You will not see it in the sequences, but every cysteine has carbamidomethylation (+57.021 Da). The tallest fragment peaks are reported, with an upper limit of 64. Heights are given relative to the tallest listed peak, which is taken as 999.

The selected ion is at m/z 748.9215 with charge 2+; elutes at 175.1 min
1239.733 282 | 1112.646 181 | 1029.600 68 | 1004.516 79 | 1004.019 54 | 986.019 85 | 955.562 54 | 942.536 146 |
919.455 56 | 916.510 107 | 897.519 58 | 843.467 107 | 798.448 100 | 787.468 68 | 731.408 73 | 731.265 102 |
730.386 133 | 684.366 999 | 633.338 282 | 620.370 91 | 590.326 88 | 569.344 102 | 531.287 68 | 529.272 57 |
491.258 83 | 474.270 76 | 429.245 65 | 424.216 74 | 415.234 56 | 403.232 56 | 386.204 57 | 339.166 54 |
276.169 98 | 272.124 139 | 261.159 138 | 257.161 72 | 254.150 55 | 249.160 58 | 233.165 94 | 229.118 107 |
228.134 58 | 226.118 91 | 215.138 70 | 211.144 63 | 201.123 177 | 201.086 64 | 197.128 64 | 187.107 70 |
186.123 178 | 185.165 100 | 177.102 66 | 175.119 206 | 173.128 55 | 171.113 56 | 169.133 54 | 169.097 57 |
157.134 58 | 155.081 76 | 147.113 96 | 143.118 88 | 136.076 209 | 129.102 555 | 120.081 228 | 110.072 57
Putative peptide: EAALGLVQQLAQQK, probability 90%
Mods: none
Monoisotopic mass: 1495.8358 Da
Share of listed intensity explained: 22%
Backbone bonds with an ion: 8 of 13
Peak identities: 129.102 is y1-H2O, 147.113 is y1, 201.086 is b2, 257.161 is y2-H2O, 272.124 is b3, 386.204 is y3-NH3, 403.232 is y3, 424.216 is b5-H2O, 474.270 is y4, 843.467 is y7, 942.536 is y8, 1112.646 is y10

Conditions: Experimental condition: organism: Synechococcus; treatment: cyanophage infection. The enzyme used for digestion was trypsin. Instrument: Q Exactive (fragmentation by HCD).